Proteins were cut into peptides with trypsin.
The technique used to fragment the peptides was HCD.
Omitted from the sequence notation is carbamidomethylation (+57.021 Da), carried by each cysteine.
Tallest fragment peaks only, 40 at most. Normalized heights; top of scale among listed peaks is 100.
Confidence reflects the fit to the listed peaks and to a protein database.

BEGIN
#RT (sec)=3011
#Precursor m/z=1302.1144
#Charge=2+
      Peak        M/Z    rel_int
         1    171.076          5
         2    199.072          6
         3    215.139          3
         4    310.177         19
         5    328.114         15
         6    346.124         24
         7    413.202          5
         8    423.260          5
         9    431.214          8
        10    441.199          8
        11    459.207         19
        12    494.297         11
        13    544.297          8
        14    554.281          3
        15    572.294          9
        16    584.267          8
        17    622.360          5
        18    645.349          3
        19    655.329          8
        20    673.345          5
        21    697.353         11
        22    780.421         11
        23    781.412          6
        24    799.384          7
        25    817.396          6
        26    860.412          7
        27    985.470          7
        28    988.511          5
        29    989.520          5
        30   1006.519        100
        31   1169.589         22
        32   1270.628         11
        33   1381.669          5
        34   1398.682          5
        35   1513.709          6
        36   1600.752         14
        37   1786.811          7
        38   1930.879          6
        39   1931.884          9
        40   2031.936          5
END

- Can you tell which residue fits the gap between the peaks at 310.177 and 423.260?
  That is a gap of 113.083, so it matches leucine or isoleucine (L/I) (residue mass 113.084).

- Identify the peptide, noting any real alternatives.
  N(deam)TEILTGSWSDQTYPEGTQAIYK - very high, 99%

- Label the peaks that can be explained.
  {"1006.519": "y9", "346.124": "b3", "1169.589": "y10", "310.177": "y2", "459.207": "b4", "328.114": "b3-H2O", "1600.752": "y14", "1270.628": "y11", "780.421": "y7", "494.297": "y4", "572.294": "b5", "1931.884": "y17 isotope", "655.329": "b6-H2O", "431.214": "a4", "544.297": "a5", "584.267": "int. PEGTQA", "441.199": "b4-H2O", "799.384": "b8-H2O", "985.470": "b9-H2O", "1786.811": "y15", "1930.879": "y17", "199.072": "b2-H2O", "1513.709": "y13", "817.396": "b8", "1381.669": "y12-NH3", "673.345": "b6", "2031.936": "y18", "423.260": "y3", "989.520": "y9-H2O isotope", "988.511": "y9-H2O", "622.360": "y5", "1398.682": "y12", "645.349": "a6", "554.281": "b5-H2O", "215.139": "int. LT"}